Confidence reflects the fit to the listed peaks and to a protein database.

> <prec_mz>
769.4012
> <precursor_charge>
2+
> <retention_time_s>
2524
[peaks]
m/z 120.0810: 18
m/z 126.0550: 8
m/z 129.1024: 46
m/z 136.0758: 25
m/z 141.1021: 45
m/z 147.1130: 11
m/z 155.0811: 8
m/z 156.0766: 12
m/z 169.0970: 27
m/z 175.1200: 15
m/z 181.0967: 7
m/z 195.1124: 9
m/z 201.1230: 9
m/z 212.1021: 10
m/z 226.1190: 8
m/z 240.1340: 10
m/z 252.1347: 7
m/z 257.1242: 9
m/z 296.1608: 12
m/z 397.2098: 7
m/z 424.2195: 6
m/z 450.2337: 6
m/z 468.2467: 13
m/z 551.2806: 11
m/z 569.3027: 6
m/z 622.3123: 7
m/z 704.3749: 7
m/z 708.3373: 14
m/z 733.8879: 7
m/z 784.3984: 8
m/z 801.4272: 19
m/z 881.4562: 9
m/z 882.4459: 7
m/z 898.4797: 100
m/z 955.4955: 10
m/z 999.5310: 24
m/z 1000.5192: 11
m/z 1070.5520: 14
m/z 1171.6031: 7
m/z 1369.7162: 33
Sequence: APPTTATPPPPTSFR (99%)
Precursor error: -3.8 ppm
Intensity explained: 58%
Bond coverage: 8 of 14
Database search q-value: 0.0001
Neutral mass: 1536.788 Da
Termini: one end was not made by the enzyme
Residues whose order the peaks leave open: P3-T5, P10-F14
Peaks accounted for:
  120.0810 immonium F
  141.1021 a2
  169.0970 b2
  175.1200 y1
  195.1124 PP internal
  296.1608 PPT internal
  397.2098 PPTT internal
  450.2337 b5-H2O
  468.2467 b5
  704.3749 y6
  733.8879 y14 2+
  784.3984 y7-NH3
  801.4272 y7
  881.4562 y8-NH3
  898.4797 y8
  999.5310 y9
  1369.7162 y13

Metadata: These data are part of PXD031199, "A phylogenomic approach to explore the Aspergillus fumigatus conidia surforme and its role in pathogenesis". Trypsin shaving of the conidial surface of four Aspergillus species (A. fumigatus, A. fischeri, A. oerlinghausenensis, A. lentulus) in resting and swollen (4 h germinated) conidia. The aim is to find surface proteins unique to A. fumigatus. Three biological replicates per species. Recorded for this sample: material: conidial surface peptides (trypsin shaving); medium: potato dextrose agar. The proteins underwent trypsin digestion. Mass spectrometer used: Q Exactive HF.